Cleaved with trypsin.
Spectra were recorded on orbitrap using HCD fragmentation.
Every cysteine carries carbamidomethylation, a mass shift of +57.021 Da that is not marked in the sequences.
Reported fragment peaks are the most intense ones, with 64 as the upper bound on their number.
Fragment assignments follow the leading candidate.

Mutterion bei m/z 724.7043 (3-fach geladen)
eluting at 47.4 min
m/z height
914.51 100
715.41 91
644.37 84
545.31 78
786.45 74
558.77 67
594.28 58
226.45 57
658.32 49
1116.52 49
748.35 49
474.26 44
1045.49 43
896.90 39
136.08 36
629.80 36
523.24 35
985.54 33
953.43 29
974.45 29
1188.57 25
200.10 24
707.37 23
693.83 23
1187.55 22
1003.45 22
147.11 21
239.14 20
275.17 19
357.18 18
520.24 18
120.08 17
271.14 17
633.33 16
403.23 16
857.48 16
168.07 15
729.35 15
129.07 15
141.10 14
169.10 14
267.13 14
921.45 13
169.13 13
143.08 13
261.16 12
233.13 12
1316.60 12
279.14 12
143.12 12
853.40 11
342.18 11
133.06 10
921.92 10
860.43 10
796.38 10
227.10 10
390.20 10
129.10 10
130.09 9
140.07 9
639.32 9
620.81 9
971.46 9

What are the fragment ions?
147.11 (y1), 275.17 (y3), 403.23 (y4), 474.26 (y5), 545.31 (y6), 644.37 (y7), 715.41 (y8), 786.45 (y9), 857.48 (y10), 914.51 (y11), 985.54 (y12), 357.18 (b4), 520.24 (b5), 633.33 (b6), 748.35 (b7), 974.45 (b9), 1045.49 (b10), 1116.52 (b11), 1187.55 (b12), 129.10 (y1-H2O), 130.09 (y1-NH3), 143.12 (a2), 129.07 (AG internal), 143.08 (AA internal), 200.10 (AQ internal), 271.14 (AAQ internal), 136.08 (immonium Y)

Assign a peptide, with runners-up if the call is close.
IGGEYLDPEAAAAGAAAVAAQGAK
P(correct): 99%

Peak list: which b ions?
b4, b5, b6, b7, b9, b10, b11 and b12.

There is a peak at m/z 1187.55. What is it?
The signal at m/z 1187.55 is annotated b12: the first 12 residues (IGGEYLDPEAAA), charge 1+.

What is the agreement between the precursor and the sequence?
From the calculated m/z, 724.7026, an error of +2.4 ppm follows.